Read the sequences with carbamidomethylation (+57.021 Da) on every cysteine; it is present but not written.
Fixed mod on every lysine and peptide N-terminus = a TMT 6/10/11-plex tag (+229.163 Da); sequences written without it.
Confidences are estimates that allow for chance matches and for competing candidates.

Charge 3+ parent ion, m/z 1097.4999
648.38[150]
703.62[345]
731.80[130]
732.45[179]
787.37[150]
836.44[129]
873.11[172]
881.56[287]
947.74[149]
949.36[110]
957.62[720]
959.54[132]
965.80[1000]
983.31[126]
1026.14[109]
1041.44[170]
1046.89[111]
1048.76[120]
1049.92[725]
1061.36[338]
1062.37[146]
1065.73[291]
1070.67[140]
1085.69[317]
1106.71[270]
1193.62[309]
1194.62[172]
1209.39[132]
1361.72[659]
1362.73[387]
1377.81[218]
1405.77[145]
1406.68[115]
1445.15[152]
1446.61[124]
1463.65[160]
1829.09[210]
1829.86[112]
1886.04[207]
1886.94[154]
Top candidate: GAINMGDAFSPAPAGNQGPPPMM[Oxidation]GMNMNNR (confidence 45%) / GAINMGDAFSPAPAGNQGPPPM[Oxidation]MGMNMNNR (confidence 35%) / GAINMGDAFSPAPAGNQGPPPMMGM[Oxidation]NMNNR (confidence 5%) / none of these (confidence 15%)
The site of the modification is ambiguous.
Protein: Paraspeckle component 1 (PSPC1, Q8WXF1)
Position in protein: 400-429
Measured neutral mass: 3289.478 Da
Labelled peaks for the first candidate: 648.38 = y5+, 836.44 = y7+ +GM, 1405.77 = y12+, 703.62 = y12++, 881.56 = y16++, 965.80 = y18++ +PA, 1049.92 = y20++ +PA, 959.54 = b8+, 1106.71 = b9+ +F, 1361.72 = b12+ +SPA, 1829.09 = b17+, 1886.04 = b18+ +G, 983.31 = y8+ or b19-H2O++, 1193.62 = b10+ or y10-H2O+, 1362.73 = b12+ 13C, 1406.68 = y12+ 13C, 1886.94 = b18+ 13C

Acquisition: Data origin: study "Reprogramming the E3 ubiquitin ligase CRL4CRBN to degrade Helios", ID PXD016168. Source organism: Homo sapiens. Recorded for this sample: run type: fraction series; strain: Jurkat; material: cells; health: T-cell acute lymphoblastic leukemia cell line; time: 4 hours; tmt channels: vehicle (DMSO) x3, ALV1 1 µM, ALV2 1 µM; fraction: 14. The protease here was trypsin. Fragmentation was carried out by CID, with Orbitrap Fusion Lumos as the instrument. Fragment masses are of low resolution, good to about 0.5 m/z.